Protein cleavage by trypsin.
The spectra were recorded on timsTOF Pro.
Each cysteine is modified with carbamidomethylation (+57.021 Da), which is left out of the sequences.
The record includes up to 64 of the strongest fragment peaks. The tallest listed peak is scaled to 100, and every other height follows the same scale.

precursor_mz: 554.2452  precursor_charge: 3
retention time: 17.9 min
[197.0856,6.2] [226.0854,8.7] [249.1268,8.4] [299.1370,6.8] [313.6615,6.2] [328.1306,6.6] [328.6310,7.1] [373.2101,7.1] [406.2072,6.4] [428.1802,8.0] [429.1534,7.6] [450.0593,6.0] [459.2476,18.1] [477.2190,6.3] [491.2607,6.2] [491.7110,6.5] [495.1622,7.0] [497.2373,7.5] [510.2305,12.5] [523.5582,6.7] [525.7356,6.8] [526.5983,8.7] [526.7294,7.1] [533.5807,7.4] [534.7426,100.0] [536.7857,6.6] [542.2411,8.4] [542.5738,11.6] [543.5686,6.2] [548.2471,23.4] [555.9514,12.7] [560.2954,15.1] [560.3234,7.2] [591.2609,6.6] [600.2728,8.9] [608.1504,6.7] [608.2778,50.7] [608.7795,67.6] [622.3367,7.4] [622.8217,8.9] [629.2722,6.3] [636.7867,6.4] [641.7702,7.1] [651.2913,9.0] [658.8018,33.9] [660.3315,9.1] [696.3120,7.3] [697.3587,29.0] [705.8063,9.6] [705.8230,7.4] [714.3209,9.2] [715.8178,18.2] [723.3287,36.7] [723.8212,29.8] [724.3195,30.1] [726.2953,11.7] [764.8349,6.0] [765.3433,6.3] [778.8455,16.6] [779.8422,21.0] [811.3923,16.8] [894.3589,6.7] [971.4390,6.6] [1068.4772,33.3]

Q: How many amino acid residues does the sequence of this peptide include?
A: 13 residues.

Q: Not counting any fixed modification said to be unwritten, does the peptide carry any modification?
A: No, none.

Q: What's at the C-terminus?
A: R (arginine).

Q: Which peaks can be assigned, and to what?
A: 406.2072 y6 2+ | 428.1802 b4-H2O | 429.1534 b4-NH3 | 459.2476 y3 | 477.2190 y7-H2O 2+ | 525.7356 y8-H2O 2+ | 534.7426 y8 2+ | 548.2471 p-H2O 3+ | 560.2954 y4 | 608.2778 y9 2+ | 608.7795 y9 2+ isotope | 658.8018 y10 2+ | 697.3587 y5 | 714.3209 y11-H2O 2+ | 723.3287 y11 2+ | 764.8349 y12-H2O 2+ | 765.3433 y12-NH3 2+ | 811.3923 y6 | 971.4390 y7 | 1068.4772 y8

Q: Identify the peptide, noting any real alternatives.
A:
#1 NTETFPCNHTFHR [confident]

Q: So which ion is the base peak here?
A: The peak at m/z 534.7426 comes from y8 2+, that is, the last 8 residues (PCNHTFHR), charge 2+.

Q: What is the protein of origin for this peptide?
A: RING-type domain-containing protein (EDS130_LOCUS23773, A0A814UCE9, Adineta ricciae), residues 155 to 167 (shared; other genes: 1).

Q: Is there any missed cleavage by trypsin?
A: The peptide contains none.